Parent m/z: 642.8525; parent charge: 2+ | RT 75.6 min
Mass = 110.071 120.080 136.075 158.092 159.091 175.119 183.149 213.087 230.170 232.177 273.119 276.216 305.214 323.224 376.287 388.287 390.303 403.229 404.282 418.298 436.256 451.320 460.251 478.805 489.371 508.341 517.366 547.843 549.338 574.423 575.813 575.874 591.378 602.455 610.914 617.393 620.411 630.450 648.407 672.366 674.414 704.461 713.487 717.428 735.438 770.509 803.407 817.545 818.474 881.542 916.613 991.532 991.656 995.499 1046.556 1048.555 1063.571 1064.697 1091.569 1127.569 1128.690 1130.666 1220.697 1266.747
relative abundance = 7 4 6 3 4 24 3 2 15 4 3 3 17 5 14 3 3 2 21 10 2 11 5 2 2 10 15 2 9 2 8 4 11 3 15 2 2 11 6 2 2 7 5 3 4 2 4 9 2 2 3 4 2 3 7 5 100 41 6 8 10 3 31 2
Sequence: [+304.2071]-LMVSM[+15.9949]LDR
Match probability: 90%
Other candidates: -
Modifications: a TMTpro tag on the N-terminus and oxidation on M5
Formula: C48[13C]7H98N12[15N]2O16S2
Precursor error: +0.2 ppm
Matched intensity: 17%
Bond coverage: 6 of 7
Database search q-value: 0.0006
Protein match: Sorcin (Sri, Q6P069)
Species: Mus musculus
Residues the ladder does not order: L6-D7
Peak labels: y(1) = 175.119, y(3) = 403.229, b(1) = 418.298, b(2) = 549.338, b(3) = 648.407, b(4) = 735.438, y(1)-NH3 = 158.092, y(2)-NH3 = 273.119, y(6)-CH4SO = 672.366, y(7)-CH4SO = 803.407, b(4)-H2O = 717.428, b(5)-CH4SO = 818.474, a(1) = 390.303, a(3) = 620.411, intact tag = 305.214

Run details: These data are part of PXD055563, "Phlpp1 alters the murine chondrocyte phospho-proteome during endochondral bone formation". Source species: Mus musculus. Sample conditions: material: chondrocytes; extract: total protein (unenriched); fraction: 10. The proteins were cleaved with trypsin. The instrument was Orbitrap Fusion Lumos.